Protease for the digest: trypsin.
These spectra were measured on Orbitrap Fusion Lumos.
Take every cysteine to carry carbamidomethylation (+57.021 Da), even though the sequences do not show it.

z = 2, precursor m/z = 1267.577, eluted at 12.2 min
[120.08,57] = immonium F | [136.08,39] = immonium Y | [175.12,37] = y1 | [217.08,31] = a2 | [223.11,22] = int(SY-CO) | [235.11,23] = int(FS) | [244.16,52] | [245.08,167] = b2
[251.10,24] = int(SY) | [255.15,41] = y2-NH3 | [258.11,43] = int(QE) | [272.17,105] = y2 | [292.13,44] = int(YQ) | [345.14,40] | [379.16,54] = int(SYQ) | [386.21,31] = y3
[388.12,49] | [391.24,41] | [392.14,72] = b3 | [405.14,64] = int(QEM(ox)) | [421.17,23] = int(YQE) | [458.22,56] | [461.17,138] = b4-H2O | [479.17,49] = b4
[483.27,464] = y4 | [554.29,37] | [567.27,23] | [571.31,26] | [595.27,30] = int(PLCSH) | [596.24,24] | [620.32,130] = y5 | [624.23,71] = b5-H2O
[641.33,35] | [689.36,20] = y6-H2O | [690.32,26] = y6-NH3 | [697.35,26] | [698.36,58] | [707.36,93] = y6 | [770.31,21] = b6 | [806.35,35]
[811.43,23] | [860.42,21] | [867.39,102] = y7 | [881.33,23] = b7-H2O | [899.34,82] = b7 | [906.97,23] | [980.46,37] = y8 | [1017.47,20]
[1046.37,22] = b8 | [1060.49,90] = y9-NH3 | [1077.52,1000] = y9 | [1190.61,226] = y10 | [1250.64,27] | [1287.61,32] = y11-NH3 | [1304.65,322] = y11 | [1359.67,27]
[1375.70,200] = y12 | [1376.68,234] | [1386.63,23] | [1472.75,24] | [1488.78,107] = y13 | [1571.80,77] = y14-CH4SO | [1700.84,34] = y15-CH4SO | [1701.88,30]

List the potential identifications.
DEFSYQEM(ox)IANLPLCSHPNPR (very high, 99%)

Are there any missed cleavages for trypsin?
Zero.

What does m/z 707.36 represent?
The peak at m/z 707.36 belongs to y6, i.e. the last 6 residues (SHPNPR), charge 1+.

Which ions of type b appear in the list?
b2, b3, b4, b6, b7 and b8.

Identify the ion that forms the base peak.
m/z 1077.52 corresponds to y9, i.e. the last 9 residues (PLCSHPNPR), charge 1+.